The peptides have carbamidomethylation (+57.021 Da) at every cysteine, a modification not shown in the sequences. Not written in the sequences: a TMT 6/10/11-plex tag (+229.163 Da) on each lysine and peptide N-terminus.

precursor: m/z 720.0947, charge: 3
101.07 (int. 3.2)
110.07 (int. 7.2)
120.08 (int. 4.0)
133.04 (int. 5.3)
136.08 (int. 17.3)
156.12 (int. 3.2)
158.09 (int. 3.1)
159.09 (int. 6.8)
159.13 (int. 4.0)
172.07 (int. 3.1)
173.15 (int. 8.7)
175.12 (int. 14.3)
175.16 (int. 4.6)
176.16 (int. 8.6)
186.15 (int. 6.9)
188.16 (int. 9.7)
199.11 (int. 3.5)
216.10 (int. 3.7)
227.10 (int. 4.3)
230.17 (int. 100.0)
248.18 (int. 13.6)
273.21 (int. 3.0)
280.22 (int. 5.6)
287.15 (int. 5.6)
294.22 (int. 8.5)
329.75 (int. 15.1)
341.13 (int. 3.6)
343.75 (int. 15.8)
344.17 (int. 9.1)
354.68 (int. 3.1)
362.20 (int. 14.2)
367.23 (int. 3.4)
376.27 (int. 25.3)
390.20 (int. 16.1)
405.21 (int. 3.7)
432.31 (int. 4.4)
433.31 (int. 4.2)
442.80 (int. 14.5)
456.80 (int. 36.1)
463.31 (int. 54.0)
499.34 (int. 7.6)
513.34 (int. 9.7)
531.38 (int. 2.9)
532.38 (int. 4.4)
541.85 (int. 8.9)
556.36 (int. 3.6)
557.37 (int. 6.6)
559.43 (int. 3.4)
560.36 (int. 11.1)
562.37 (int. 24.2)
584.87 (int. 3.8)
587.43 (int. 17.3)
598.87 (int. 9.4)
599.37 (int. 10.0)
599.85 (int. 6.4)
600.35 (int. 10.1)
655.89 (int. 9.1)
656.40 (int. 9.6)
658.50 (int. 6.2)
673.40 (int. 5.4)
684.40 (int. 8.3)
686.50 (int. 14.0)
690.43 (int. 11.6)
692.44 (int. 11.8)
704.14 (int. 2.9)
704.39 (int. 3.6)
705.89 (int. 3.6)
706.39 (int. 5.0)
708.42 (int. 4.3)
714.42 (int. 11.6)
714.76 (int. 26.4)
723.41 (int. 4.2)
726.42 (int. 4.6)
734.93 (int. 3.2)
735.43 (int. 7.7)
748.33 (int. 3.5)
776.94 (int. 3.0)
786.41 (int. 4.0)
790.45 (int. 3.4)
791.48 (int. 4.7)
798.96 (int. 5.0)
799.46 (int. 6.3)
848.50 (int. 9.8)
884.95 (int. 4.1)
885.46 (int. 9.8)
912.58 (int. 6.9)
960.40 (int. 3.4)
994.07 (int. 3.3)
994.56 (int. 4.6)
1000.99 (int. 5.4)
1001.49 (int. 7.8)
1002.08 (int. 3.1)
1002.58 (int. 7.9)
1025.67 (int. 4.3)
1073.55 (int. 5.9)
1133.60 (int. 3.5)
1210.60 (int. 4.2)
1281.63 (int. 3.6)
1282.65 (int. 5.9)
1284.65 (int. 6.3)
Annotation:
376.27 y1 +K
463.31 y2 +S
562.37 y3 +V
690.43 y4 +Q
791.48 y5 +T
848.50 y6 +G
1133.60 y9 +GNN
587.43 b1 +K
294.22 b1 2+
686.50 b2 +V
343.75 b2 2+
912.58 b4 +PE
456.80 b4 2+
1025.67 b5 +I
513.34 b5 2+
541.85 b6 2+ +G
598.87 b7 2+ +N
655.89 b8 2+ +N
684.40 b9 2+ +G
734.93 b10 2+ +T
798.96 b11 2+ +Q
673.40 y4-NH3
726.42 b10-NH3 2+
790.45 b11-NH3 2+
559.43 a1
658.50 a2
714.42 p-NH3 3+
101.07 immonium Q
230.17 tag ion
599.37 b7 2+ iso1
656.40 b8 2+ iso1
714.76 p-NH3 3+ iso1
799.46 b11 2+ iso1
Candidate peptides:
#1 KVPEIGNNGTQVSK (99%)
Modifications: only the fixed ones
Elemental formula: C86[13C]12H167N22[15N]3O28
Mass error: -4.8 ppm
Intensity explained: 53%
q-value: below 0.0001
Protein match: Proliferation marker protein Ki-67 (Mki67, E9PVX6)

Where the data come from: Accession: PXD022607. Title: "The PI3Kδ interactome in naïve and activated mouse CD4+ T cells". The sample under study is from Mus musculus. Conditions of this sample: material: CD4+ T cell blasts; extract: streptavidin affinity purification; mixed: p110δ-AviTag vs control pull-down, unstimulated vs TCR-stimulated. Digestion of the proteins employed trypsin. These are HCD spectra acquired on Q Exactive Plus.